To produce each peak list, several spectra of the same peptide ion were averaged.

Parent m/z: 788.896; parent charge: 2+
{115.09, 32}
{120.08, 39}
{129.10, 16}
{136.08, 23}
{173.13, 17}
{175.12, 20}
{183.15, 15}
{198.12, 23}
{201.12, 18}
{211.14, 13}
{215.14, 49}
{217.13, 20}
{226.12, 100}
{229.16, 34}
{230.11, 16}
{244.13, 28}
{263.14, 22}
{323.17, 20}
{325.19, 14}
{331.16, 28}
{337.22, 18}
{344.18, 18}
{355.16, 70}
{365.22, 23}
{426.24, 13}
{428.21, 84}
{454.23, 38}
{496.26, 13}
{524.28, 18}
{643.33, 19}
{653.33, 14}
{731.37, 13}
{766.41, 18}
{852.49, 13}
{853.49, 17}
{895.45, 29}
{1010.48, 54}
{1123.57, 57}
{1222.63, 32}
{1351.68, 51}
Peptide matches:
1. PQEVIDELETTFR, 99%
Mods: none
Calculated mass: 1575.7781 Da
Share of listed intensity explained: 52%
Order not shown by the fragments: P1-Q2, T10-F12
Explained peaks:
{115.09, 32} none
{120.08, 39} immonium F
{129.10, 16} none
{136.08, 23} none
{173.13, 17} none
{175.12, 20} y1
{183.15, 15} none
{198.12, 23} a2
{201.12, 18} none
{211.14, 13} none
{215.14, 49} none
{217.13, 20} none
{226.12, 100} b2
{229.16, 34} none
{230.11, 16} none
{244.13, 28} none
{263.14, 22} none
{323.17, 20} none
{325.19, 14} none
{331.16, 28} none
{337.22, 18} none
{344.18, 18} int LET
{355.16, 70} b3
{365.22, 23} none
{426.24, 13} a4
{428.21, 84} none
{454.23, 38} b4
{496.26, 13} none
{524.28, 18} y4
{643.33, 19} none
{653.33, 14} y5
{731.37, 13} y12-18^2+
{766.41, 18} y6
{852.49, 13} none
{853.49, 17} none
{895.45, 29} y7
{1010.48, 54} y8
{1123.57, 57} y9
{1222.63, 32} y10
{1351.68, 51} y11

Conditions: The sample was sourced from Escherichia coli. Note that fragmentation was by HCD.